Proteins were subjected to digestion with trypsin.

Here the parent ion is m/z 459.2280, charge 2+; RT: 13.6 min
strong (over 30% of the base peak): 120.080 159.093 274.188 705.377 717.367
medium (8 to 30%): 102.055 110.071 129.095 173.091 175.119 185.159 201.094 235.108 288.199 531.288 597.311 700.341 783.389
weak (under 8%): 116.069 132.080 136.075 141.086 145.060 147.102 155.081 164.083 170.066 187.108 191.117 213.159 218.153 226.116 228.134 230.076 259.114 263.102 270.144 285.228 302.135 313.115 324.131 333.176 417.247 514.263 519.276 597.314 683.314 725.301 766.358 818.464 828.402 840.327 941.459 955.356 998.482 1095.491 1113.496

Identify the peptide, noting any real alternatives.
1. AEWNEIR (confidence 0.98)

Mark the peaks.
  717.367 y5
  159.093 immonium W
  173.091 a2
  531.288 y4
  175.119 y1
  102.055 immonium E
  700.341 y5-NH3
  514.263 y4-NH3
  417.247 y3
  828.402 y6-H2O

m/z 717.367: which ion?
Identity of m/z 717.367: y5 - the last 5 residues (WNEIR), charge 1+.

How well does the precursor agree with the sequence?
Calculated m/z: 459.2274; error: +1.3 ppm.